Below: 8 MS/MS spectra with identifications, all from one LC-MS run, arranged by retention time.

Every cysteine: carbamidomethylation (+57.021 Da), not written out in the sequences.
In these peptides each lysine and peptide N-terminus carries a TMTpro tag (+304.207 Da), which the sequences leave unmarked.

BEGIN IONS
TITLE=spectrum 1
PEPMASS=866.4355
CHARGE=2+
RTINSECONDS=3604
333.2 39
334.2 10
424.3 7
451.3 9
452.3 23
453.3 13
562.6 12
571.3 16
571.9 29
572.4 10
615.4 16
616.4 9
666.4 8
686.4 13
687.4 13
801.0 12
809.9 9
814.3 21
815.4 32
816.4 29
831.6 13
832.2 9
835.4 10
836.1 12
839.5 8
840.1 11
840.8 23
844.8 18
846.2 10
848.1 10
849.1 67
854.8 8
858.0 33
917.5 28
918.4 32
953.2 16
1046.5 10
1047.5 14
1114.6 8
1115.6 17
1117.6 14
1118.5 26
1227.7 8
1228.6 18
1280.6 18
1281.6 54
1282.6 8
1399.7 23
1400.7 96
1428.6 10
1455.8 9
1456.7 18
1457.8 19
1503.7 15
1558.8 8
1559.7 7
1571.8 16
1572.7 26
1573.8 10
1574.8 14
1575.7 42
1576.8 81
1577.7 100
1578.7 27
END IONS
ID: FYAEGGGQIGDTGR
ID confidence: firm, 99%
Precursor error: +0.9 ppm
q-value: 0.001
Annotated peaks:
y3	333.2
a1	424.3
b1	452.3
b2	615.4
b3	686.4
b4	815.4
y10	917.5
y11	1046.5
b8	1114.6
y12	1117.6
b9	1227.7
y13	1280.6
b11	1399.7

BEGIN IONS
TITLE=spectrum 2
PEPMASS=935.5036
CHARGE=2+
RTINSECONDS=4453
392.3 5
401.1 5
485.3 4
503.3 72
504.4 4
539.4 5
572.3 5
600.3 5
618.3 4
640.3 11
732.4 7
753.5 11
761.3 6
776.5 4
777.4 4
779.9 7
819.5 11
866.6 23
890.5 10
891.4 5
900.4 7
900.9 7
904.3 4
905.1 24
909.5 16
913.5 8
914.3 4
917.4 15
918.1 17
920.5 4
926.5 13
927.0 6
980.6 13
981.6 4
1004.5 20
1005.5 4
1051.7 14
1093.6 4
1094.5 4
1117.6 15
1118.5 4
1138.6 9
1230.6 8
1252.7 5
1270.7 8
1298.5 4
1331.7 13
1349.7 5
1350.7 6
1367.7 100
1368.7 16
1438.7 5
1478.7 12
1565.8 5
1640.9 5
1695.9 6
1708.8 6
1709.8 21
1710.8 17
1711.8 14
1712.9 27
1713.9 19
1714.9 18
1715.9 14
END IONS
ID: SFTLLNASGGN[Deamidated]AGTVR
ID confidence: firm, 99%
Precursor error: +0.5 ppm
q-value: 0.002
Annotated peaks:
b1	392.3
y5-H2O	485.3
y5	503.3
y5 isotope	504.4
b2	539.4
y6-H2O	600.3
y6	618.3
b3	640.3
y8	732.4
b4	753.5
y9	819.5
b5	866.6
y10	890.5
y10 isotope	891.4
prec-H2O^2	926.5
b6	980.6
b6 isotope	981.6
y11	1004.5
y11 isotope	1005.5
b7	1051.7
y12	1117.6
y12 isotope	1118.5
b8	1138.6
y13	1230.6
b10	1252.7
y14	1331.7
b11-H2O	1349.7
b11-NH3	1350.7
b11	1367.7
b11 isotope	1368.7
b12	1438.7
y15	1478.7
b15	1695.9

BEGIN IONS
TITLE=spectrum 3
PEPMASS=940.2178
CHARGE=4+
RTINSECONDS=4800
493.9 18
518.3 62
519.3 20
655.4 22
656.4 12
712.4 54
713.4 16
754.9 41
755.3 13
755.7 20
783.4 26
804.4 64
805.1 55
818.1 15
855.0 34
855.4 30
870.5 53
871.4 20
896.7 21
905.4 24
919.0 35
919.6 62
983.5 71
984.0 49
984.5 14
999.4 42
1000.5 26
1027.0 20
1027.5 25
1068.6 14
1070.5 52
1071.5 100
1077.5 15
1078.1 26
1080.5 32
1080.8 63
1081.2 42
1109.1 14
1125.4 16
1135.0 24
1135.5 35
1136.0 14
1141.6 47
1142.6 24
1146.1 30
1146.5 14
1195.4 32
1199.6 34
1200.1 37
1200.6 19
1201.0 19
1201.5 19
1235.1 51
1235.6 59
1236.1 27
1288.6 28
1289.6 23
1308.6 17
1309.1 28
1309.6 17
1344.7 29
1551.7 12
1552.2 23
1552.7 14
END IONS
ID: EVPVTRPYFDVTQESTDEAFAAESAGHPVFR picked at isotope +1
ID confidence: firm, 98%
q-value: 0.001
Annotated peaks:
b6^2	493.9
y4	518.3
y4 isotope	519.3
y5	655.4
y5 isotope	656.4
y6	712.4
y6 isotope	713.4
b10^2	754.9
y7	783.4
b11^2	804.4
b12^2	855.0
y8	870.5
y8 isotope	871.4
y17^2	896.7
b13^2	919.0
b14^2	983.5
y9	999.4
y9 isotope	1000.5
b15^2	1027.5
b16-H2O^2	1068.6
y10	1070.5
b16^2	1077.5
b27^3	1080.8
b17^2	1135.5
y11	1141.6
y11 isotope	1142.6
b29^3	1146.1
b18^2	1199.6
b19^2	1235.6
y12	1288.6
y12 isotope	1289.6
b20^2	1309.1
b26^2	1552.2

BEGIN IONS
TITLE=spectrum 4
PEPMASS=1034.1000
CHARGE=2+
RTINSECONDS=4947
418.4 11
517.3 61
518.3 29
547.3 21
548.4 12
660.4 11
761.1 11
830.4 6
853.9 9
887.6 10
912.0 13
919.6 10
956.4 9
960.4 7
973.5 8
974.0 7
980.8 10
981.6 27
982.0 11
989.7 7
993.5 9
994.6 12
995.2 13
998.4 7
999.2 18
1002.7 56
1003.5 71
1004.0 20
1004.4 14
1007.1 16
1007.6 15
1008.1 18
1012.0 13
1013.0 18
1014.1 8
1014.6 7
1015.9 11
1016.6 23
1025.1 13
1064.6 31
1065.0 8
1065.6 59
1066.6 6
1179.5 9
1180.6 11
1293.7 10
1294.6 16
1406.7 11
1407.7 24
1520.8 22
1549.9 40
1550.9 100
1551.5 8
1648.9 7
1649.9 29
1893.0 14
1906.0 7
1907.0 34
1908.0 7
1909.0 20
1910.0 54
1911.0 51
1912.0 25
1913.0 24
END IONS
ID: LEILNDKDGVWR picked at isotope +1
ID confidence: firm, 98%
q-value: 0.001
Annotated peaks:
b1	418.4
y4	517.3
b2	547.3
b3	660.4
b5	887.6
b6	1002.7
y6	1064.6
y7	1179.5
y8	1293.7
y9	1406.7
b8	1549.9
y11	1648.9

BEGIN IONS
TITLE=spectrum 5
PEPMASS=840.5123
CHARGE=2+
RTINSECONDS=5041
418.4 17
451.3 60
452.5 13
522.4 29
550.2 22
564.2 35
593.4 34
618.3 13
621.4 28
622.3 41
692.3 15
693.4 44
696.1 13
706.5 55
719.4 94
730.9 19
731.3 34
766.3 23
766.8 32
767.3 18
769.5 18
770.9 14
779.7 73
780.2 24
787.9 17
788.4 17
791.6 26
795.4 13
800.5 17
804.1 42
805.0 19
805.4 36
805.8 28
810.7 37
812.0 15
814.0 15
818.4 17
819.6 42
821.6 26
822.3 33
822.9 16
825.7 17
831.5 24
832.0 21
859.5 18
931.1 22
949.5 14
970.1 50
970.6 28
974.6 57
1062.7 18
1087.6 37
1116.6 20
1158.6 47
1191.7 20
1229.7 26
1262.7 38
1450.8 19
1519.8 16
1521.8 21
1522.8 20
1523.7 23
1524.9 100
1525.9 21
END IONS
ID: LAELQDLAAK
ID confidence: firm, 99%
Precursor error: -0.8 ppm
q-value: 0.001
Annotated peaks:
b1	418.4
y1	451.3
y1 isotope	452.5
y2	522.4
y3	593.4
b3	618.3
y4	706.5
b4	731.3
y5	821.6
b5	859.5
y6	949.5
b6	974.6
y7	1062.7
b7	1087.6
b8	1158.6
y8	1191.7
b9	1229.7
y9	1262.7

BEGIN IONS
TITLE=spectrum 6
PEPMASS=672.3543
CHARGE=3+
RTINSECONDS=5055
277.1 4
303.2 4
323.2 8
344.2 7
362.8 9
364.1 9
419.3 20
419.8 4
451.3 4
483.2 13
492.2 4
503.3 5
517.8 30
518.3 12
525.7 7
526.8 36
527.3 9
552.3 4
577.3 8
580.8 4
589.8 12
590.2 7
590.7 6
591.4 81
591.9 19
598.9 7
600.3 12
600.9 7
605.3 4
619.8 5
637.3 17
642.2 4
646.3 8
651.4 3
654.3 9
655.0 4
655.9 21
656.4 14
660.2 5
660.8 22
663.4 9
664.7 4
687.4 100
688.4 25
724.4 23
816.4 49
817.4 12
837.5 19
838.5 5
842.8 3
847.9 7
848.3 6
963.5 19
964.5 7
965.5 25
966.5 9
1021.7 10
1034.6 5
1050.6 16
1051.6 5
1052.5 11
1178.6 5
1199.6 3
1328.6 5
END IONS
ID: SANFLQSFEPSSIQR
ID confidence: firm, 99%
Precursor error: -1.7 ppm
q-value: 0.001
Annotated peaks:
y2	303.2
y6^2	344.2
b4^2	362.8
b5^2	419.3
y4	503.3
y9^2	525.7
b7^2	526.8
b3	577.3
y10-H2O^2	580.8
y10^2	589.8
y5	590.2
b8-H2O^2	591.4
b8^2	600.3
y11-H2O^2	637.3
y11^2	646.3
b9-H2O^2	655.9
y6	687.4
y6 isotope	688.4
b4	724.4
y7	816.4
y7 isotope	817.4
b5	837.5
b5 isotope	838.5
y8	963.5
y8 isotope	964.5
b6	965.5
b6 isotope	966.5
b7-H2O	1034.6
y9	1050.6
y9 isotope	1051.6
b7	1052.5
y10	1178.6
b8	1199.6
b9	1328.6

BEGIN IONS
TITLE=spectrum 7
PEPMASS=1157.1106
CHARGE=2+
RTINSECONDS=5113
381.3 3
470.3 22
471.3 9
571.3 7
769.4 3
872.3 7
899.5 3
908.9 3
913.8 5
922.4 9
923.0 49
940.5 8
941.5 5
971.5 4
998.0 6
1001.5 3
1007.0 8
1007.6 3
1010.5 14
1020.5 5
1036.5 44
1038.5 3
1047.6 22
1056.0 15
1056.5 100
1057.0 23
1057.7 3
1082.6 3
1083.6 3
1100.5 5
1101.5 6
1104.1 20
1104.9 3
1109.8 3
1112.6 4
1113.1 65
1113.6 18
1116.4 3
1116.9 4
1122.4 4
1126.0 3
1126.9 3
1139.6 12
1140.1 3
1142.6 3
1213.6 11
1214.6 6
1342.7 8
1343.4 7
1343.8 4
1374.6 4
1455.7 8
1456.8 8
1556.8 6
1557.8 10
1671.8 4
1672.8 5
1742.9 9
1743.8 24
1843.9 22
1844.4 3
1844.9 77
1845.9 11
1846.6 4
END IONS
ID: GYATGSVTTAELTDATPAVLA
ID confidence: good, 90%
Precursor error: -0.2 ppm
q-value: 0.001
Annotated peaks:
y5	470.3
y5 isotope	471.3
y6	571.3
b7-H2O	922.4
b7	940.5
b7 isotope	941.5
y10	971.5
y11-H2O	1082.6
y11	1100.5
b9	1142.6
b10	1213.6
b10 isotope	1214.6
b11	1342.7
b12	1455.7
b12 isotope	1456.8
b13	1556.8
b14	1671.8
b14 isotope	1672.8
b15	1742.9
b16	1843.9

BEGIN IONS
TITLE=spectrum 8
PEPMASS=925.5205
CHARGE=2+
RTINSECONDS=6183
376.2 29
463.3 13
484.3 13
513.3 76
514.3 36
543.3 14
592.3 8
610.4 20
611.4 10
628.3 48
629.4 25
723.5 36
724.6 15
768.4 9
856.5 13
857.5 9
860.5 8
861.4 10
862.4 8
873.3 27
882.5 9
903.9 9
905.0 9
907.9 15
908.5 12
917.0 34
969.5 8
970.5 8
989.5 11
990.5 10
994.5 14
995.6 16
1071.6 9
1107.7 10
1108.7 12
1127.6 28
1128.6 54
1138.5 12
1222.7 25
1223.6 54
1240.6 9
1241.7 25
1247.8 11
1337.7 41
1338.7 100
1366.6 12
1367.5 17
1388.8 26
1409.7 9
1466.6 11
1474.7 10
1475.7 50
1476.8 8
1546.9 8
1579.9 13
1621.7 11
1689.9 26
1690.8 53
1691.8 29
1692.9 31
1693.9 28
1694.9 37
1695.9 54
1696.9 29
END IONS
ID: ASFIGTILDDAGLPR
ID confidence: firm, 99%
Precursor error: -0.3 ppm
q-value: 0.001
Annotated peaks:
b1	376.2
b2	463.3
y5	513.3
b3-H2O	592.3
b3	610.4
b3 isotope	611.4
y6	628.3
y6 isotope	629.4
b4	723.5
b4 isotope	724.6
y8	856.5
y8 isotope	857.5
y9	969.5
b7	994.5
b8	1107.7
y11	1127.6
b9	1222.7
y12-NH3	1223.6
y12	1240.6
b10	1337.7
y14	1474.7

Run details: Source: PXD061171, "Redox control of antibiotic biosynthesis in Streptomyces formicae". Organism of origin: Streptomyces formicae. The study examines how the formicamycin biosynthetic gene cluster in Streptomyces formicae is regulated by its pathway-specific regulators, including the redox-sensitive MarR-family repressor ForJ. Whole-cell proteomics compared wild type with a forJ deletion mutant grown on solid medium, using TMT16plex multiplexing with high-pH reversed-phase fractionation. Sample details: material: whole-cell biomass; medium: SFM agar; time: 5 days growth. Digestion protease: trypsin. Recorded with CID fragmentation (instrument: Orbitrap Eclipse). Expect fragment mass errors of up to 0.5 m/z.